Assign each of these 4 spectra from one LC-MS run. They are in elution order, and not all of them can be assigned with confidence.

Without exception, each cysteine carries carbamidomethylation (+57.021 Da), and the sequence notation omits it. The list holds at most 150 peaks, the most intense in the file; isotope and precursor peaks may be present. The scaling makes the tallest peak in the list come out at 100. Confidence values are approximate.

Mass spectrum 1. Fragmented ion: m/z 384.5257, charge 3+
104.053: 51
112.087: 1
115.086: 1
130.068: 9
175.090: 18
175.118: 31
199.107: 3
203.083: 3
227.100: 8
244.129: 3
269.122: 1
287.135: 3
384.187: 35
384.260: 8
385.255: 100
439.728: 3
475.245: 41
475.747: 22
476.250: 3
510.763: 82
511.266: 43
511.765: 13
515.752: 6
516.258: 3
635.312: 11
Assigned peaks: 104.053 [imm(M)] | 112.087 [imm(R-NH3)] | 175.090 [a2] | 175.118 [y1] | 203.083 [b2] | 287.135 [y2-NH3] | 439.728 [y7²⁺] | 475.245 [y8²⁺] | 475.747 [y8²⁺ isotope] | 476.250 [y8²⁺ 2nd isotope] | 510.763 [y9²⁺] | 511.266 [y9²⁺ isotope] | 511.765 [y9²⁺ 2nd isotope] | 635.312 [y5]
Call: MAASRPYAER 95%

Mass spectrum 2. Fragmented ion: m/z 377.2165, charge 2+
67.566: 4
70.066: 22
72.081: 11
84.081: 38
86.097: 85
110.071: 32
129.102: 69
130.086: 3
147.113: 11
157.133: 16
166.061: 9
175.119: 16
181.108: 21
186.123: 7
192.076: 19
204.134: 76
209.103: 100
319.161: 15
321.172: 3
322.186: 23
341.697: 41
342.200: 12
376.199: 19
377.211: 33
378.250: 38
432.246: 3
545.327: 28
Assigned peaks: 72.081 [imm(V)] | 84.081 [imm(K-NH3)] | 86.097 [imm(L/I)] | 110.071 [imm(H)] | 129.102 [y1-H2O] | 130.086 [y1-NH3] | 147.113 [y1] | 181.108 [a2] | 209.103 [b2] | 322.186 [b3] | 432.246 [y4] | 545.327 [y5]
Call: HALADVK 25%

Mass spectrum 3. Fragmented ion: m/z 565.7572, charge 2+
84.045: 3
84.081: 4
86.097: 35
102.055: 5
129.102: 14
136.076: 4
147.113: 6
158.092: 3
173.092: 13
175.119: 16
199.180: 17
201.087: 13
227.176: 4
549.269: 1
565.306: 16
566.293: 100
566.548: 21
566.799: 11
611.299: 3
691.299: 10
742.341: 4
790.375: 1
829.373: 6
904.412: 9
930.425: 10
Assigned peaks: 84.045 [imm(E-H2O)] | 84.081 [imm(K-NH3)] | 102.055 [imm(E)] | 129.102 [y1-H2O] | 147.113 [y1] | 173.092 [a2] | 201.087 [b2] | 611.299 [y5] | 742.341 [y6] | 829.373 [y7] | 930.425 [y8]
Call: AETSMSETFK 95%

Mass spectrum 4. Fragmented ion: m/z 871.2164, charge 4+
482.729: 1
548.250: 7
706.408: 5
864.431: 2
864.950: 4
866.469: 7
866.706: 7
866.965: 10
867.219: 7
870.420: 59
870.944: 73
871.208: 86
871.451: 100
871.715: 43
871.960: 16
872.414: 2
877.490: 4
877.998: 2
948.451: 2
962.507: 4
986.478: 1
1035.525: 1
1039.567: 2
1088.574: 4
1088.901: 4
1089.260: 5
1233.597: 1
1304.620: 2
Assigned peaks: -
Call: not identified

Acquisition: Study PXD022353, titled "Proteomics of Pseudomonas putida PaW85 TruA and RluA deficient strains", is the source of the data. The specimen is from Pseudomonas putida KT2440. Sample details: strain: PaW85 (KT2440 isogenic); material: whole cells; genotype: truA deletion; medium: M9 glucose + casamino acids; time: mid-log phase. Digest: trypsin. Note that the instrument was LTQ Orbitrap XL.